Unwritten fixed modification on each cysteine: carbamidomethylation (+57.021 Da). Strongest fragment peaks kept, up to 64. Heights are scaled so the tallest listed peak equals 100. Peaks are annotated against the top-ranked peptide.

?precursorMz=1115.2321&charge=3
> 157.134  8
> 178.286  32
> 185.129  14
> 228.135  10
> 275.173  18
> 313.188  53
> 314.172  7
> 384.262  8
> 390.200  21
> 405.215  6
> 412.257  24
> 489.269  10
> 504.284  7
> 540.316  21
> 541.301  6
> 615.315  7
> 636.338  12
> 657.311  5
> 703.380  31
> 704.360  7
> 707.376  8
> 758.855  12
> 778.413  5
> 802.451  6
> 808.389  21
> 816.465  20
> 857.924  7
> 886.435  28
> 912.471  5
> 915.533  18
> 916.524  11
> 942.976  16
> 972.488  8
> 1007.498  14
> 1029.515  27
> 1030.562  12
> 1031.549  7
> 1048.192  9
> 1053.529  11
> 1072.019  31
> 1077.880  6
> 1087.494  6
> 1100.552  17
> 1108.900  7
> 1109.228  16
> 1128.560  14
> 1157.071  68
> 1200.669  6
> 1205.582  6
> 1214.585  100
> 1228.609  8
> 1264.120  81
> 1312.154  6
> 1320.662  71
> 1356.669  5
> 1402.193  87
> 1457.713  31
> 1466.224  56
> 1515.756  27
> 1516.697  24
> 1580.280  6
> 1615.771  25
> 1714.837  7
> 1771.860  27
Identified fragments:
m/z 157.13: a_2
m/z 185.13: b_2
m/z 228.14: int(QV)
m/z 275.17: y_3
m/z 313.19: b_3
m/z 384.26: a_4
m/z 390.20: y_4
m/z 405.22: int(QYL)
m/z 412.26: b_4
m/z 489.27: y_5
m/z 504.28: int(VQYL)
m/z 540.32: b_5
m/z 636.34: y_6
m/z 703.38: b_6
m/z 707.38: y_7
m/z 758.86: y_15²⁺
m/z 778.41: y_8
m/z 808.39: y_16²⁺
m/z 816.47: b_7
m/z 857.92: y_17²⁺
m/z 886.44: y_18²⁺
m/z 915.53: b_8
m/z 942.98: y_19²⁺
m/z 972.49: y_10
m/z 1007.50: y_20²⁺
m/z 1029.52: y_11
m/z 1030.56: b_9
m/z 1053.53: y_30³⁺
m/z 1072.02: y_21²⁺
m/z 1100.55: y_12
m/z 1108.90: p-H2O³⁺
m/z 1109.23: p-NH3³⁺
m/z 1128.56: y_22²⁺
m/z 1157.07: y_23²⁺
m/z 1200.67: b_11
m/z 1205.58: y_24-H2O²⁺
m/z 1214.59: y_24²⁺
m/z 1228.61: y_13
m/z 1264.12: y_25²⁺
m/z 1312.15: y_26-NH3²⁺
m/z 1320.66: y_26²⁺
m/z 1356.67: y_14
m/z 1402.19: y_27²⁺
m/z 1457.71: y_28-NH3²⁺
m/z 1466.22: y_28²⁺
m/z 1515.76: y_29²⁺
m/z 1516.70: y_15
m/z 1615.77: y_16
m/z 1714.84: y_17
m/z 1771.86: y_18
Likeliest peptide: IAQVQYLVDGLEEIGVVCQQAGGHAAFVDAGK at M+1 (0.90)
Molecular formula: C147H232N40O47S
Bond coverage: 27 of 31
Source protein: Tryptophanase (tnaA, Q8XB34)
Residues: 335-366

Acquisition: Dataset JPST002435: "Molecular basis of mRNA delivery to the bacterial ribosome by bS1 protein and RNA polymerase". Sample: Escherichia coli. The sample: fraction: peptide SEC fraction 6. Digestion protease: trypsin. Fragment spectra were generated by HCD and measured on Orbitrap Fusion Lumos.